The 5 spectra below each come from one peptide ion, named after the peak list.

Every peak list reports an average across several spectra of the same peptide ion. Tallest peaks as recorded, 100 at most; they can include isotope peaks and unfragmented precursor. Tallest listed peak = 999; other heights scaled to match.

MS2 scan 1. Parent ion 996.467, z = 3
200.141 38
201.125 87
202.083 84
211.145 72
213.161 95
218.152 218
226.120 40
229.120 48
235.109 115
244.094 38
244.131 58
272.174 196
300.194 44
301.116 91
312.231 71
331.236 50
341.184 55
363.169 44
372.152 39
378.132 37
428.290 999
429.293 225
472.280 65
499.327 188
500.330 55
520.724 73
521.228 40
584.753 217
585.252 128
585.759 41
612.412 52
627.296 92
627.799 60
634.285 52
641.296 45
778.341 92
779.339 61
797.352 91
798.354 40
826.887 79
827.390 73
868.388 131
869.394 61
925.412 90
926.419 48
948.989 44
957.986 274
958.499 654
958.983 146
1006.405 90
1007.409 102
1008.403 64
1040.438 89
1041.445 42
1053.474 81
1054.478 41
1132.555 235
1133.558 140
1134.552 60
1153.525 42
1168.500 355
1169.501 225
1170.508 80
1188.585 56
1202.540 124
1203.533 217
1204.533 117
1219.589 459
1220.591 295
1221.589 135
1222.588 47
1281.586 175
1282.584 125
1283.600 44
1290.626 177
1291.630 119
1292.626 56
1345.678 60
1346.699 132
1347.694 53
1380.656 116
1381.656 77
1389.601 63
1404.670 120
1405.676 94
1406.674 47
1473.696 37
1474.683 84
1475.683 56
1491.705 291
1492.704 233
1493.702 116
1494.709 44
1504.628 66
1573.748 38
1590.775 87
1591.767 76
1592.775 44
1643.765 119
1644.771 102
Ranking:
1. GANF[Deamidated]DKYAGQDIVSNASC[Carbamidomethyl]TTNC[Carbamidomethyl]LAPLAK, secure
Theoretical neutral mass: 2986.3801 Da
Matched intensity: 45%
Bond coverage: 14 of 27
Residues whose order the peaks leave open: G1-K6, S14-A16, S17-C22, A27-K28
Marked peaks: 200.14 y2-18 | 201.13 y2-17 | 202.08 int(SN) | 211.15 int(PL) | 213.16 int(IV) | 218.15 y2 | 229.12 int(DI) | 235.11 int(YA) | 244.09 int(QD) | 244.13 int(DK) | 300.19 int(IVS) | 301.12 int(GQD) | 331.24 y3 | 372.15 int(AGQD) | 378.13 int(NF[Deamidated]D) | 428.29 y4 | 429.29 y4 13C | 499.33 y5 | 500.33 y5 13C | 584.75 b11^2 | 585.25 b11^2 13C | 585.76 b11^2 13C2 | 612.41 y6 | 634.29 b6 | 641.30 b12^2 | 797.35 b7 | 798.35 b7 13C | 826.89 b16^2 | 827.39 b16^2 13C | 868.39 b8 | 869.39 b8 13C | 925.41 b9 | 926.42 b9 13C | 1053.47 b10 | 1054.48 b10 13C | 1168.50 b11 | 1169.50 b11 13C | 1170.51 b11 13C2 | 1281.59 b12 | 1282.58 b12 13C | 1283.60 b12 13C2 | 1290.63 y24-17^2 | 1380.66 b13 | 1381.66 b13 13C

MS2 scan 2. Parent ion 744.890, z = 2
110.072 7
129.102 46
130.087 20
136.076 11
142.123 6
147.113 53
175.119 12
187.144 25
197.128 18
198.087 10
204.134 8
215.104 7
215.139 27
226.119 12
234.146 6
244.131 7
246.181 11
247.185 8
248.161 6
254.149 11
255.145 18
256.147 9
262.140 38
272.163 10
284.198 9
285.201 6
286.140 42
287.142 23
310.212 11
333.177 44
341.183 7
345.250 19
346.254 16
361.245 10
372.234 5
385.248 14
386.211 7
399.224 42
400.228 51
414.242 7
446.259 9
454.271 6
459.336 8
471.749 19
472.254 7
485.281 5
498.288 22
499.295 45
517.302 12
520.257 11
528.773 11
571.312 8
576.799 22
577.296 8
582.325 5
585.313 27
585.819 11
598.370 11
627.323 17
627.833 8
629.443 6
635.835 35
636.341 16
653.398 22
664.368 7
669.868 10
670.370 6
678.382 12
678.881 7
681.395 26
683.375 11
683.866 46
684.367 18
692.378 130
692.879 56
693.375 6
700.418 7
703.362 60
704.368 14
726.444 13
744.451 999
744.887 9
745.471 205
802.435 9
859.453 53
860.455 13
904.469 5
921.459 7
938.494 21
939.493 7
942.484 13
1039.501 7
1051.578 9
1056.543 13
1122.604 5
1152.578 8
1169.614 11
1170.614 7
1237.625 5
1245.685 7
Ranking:
1. IT[Carbamidomethyl]LNMGVGEAIADK, secure
Theoretical neutral mass: 1487.7654 Da
Matched intensity: 18%
Bond coverage: 11 of 13
Residues whose order the peaks leave open: I1-T2, G8-E9
Marked peaks: 129.10 y1-18 | 130.09 y1-17 | 147.11 y1 | 244.13 y2-18 | 254.15 b2-18 | 262.14 y2 | 272.16 b2 | 286.14 int(VGE) | 333.18 y3 | 385.25 b3 | 386.21 int(T[Carbamidomethyl]LN) | 446.26 y4 | 499.30 b4 | 517.30 y5 | 703.36 y7 | 704.37 y7 13C | 744.89 p^2 | 802.44 y8 | 859.45 y9 | 860.46 y9 13C

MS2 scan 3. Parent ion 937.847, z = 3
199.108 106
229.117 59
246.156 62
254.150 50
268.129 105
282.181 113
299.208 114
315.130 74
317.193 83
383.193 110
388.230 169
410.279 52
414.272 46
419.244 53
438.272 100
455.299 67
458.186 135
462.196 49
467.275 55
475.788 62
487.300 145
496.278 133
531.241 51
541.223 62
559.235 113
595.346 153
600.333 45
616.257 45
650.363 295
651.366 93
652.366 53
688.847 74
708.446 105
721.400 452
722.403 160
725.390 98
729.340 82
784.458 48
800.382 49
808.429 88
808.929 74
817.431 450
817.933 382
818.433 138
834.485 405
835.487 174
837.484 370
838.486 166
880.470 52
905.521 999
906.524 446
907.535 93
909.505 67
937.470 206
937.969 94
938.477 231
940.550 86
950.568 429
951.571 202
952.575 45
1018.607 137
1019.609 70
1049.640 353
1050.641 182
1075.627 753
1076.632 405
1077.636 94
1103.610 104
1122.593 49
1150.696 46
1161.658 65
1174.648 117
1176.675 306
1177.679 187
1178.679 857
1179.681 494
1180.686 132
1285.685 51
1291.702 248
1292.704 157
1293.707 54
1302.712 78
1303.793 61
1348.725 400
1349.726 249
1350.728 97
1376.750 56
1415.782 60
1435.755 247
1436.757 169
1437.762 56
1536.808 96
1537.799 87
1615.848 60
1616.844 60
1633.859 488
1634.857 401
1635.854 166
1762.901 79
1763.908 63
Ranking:
1. GVLK[Carboxymethyl]PGVELVEPTSGNTGIALAYVAAAR, probable
Theoretical neutral mass: 2810.5178 Da
Matched intensity: 39%
Bond coverage: 11 of 27
Residues whose order the peaks leave open: G1-N16, A27-R28
Marked peaks: 246.16 y2 | 254.15 int(PGV) | 317.19 y3 | 383.19 int(PGVE) | 388.23 y4 | 438.27 b4-18 | 467.28 b9-18^2 | 487.30 y5 | 496.28 int(PGVEL) | 595.35 int(PGVELV) | 650.36 y6 | 651.37 y6 13C | 652.37 y6 13C2 | 721.40 y7 | 722.40 y7 13C | 808.43 y17-17^2 | 808.93 y17-17^2 13C | 834.49 y8 | 835.49 y8 13C | 905.52 y9 | 906.52 y9 13C | 907.54 y9 13C2 | 1018.61 y10 | 1019.61 y10 13C | 1075.63 y11 | 1076.63 y11 13C | 1077.64 y11 13C2 | 1161.66 b11-18 | 1176.68 y12 | 1177.68 y12 13C | 1615.85 y17-17 | 1616.84 y17-17 13C

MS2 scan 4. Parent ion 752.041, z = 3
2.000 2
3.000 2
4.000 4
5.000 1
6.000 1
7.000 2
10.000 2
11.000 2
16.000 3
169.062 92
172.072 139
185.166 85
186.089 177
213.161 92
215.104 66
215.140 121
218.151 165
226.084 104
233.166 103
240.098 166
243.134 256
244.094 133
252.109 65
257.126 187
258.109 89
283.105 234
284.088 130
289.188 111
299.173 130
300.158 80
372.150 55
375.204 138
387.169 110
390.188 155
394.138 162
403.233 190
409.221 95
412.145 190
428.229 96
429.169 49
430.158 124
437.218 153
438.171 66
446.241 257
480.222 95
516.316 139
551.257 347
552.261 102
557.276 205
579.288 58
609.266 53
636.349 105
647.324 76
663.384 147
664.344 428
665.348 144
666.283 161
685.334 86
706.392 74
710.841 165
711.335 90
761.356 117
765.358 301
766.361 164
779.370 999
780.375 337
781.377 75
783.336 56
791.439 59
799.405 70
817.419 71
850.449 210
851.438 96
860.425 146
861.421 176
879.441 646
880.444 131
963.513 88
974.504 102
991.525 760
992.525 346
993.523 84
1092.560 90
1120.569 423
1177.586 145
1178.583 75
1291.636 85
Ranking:
1. LGEHNIDVLEGNEQFINAAK[Carbamyl], secure
Theoretical neutral mass: 2253.1026 Da
Matched intensity: 68%
Bond coverage: 12 of 19
Residues whose order the peaks leave open: L1-E3, V8-L9, F15-I16, N17-K20
Marked peaks: 172.07 int(GN) | 185.17 int(VL-28) | 186.09 int(NA) | 213.16 int(VL) | 215.10 int(DV) | 215.14 int(LE-28) | 226.08 int(NE-18) | 240.10 int(EQ-18) | 243.13 int(LE) | 244.09 int(NE) | 252.11 int(HN) | 257.13 int(NAA) | 258.11 int(EQ) | 299.17 int(INA) | 300.16 b3 | 372.15 int(NEQ) | 375.20 int(FIN) | 390.19 b7^2 | 409.22 y7-17^2 | 428.23 y4-18 | 429.17 int(GNEQ) | 430.16 int(EGNE) | 437.22 b4 | 438.17 int(GEHN) | 446.24 y4 | 480.22 int(HNID) | 551.26 b5 | 552.26 b5 13C | 636.35 a6 | 647.32 b6-17 | 664.34 b6 | 665.35 b6 13C | 706.39 y6 | 710.84 b13^2 | 711.34 b13^2 13C | 761.36 b7-18 | 779.37 b7 | 780.38 b7 13C | 781.38 b7 13C2 | 817.42 y7-17 | 860.43 b8-18 | 861.42 b8-17 | 974.50 b9-17 | 991.53 b9 | 992.53 b9 13C | 993.52 b9 13C2 | 1092.56 a10 | 1120.57 b10 | 1177.59 b11 | 1178.58 b11 13C | 1291.64 b12

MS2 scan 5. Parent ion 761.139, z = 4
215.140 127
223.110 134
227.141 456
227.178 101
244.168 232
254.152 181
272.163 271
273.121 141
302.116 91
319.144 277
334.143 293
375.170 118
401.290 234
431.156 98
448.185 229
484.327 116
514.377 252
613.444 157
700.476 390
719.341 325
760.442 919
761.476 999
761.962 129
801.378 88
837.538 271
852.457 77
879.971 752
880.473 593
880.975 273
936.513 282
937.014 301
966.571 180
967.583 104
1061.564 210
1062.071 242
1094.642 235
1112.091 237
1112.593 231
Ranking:
1. [Carboxymethyl]-LTNGFEVTSYIGGEGHNLQEHSVILIR, probable
Theoretical neutral mass: 3040.5254 Da
Matched intensity: 59%
Bond coverage: 11 of 26
Residues whose order the peaks leave open: L1-V7, S9-Y10, G12-L18, L25-R27
Marked peaks: 227.18 int(IL) | 273.12 int(TNG) | 319.14 int(NGF) | 334.14 int(GFE) | 401.29 y3 | 448.19 int(NGFE) | 514.38 y4 | 613.44 y5 | 700.48 y6 | 801.38 b7-18 | 837.54 y7 | 879.97 y16^2 | 880.47 y16^2 13C | 880.98 y16^2 13C2 | 936.51 y17^2 | 937.01 y17^2 13C | 966.57 y8 | 967.58 y8 13C | 1061.56 y19^2 | 1062.07 y19^2 13C | 1094.64 y9 | 1112.09 y20^2 | 1112.59 y20^2 13C

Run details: Origin (species): Escherichia coli. Peptides were fragmented with HCD.